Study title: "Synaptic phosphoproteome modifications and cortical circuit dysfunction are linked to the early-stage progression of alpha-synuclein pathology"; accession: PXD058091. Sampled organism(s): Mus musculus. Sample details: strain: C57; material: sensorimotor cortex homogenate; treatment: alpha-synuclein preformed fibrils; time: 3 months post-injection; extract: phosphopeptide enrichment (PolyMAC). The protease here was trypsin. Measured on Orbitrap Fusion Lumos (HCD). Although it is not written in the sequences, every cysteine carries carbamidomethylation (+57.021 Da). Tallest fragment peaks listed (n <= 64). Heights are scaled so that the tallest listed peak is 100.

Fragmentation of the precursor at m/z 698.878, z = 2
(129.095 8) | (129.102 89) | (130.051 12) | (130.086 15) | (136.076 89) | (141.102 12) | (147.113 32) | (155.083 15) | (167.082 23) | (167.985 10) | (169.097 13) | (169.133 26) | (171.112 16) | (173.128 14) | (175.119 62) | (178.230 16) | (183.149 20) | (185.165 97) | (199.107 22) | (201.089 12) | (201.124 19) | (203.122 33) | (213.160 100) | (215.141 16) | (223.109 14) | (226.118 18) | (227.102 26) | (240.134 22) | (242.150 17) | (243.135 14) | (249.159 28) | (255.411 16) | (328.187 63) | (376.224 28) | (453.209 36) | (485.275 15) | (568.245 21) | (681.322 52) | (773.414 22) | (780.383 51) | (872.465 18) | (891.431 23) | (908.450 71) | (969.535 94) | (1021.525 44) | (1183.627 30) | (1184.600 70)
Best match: VLYLQVLDYDR (confidence 99%)
PTMs: none; Elemental formula: C65H101N15O19; Calculated monoisotopic mass: 1395.7398 Da; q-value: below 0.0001; Protein match: Synaptotagmin-7 (Syt7, Q9R0N7); Location: 218-228; Protein's organism: Mus musculus; Neutral mass: 1395.741 Da; Order not fixed by the main ion series: V1-L2, Y9-D10
Peaks accounted for: y1 +R 175.119, y3 +YD 453.209, y4 +D 568.245, y5 +L 681.322, y6 +V 780.383, y7 +Q 908.450, y8 +L 1021.525, y9 +Y 1184.600, b2 +VL 213.160, b3 +Y 376.224, y7-NH3 891.431, a2 185.165, int. LQ 242.150, int. VLD 328.187, immonium Y 136.076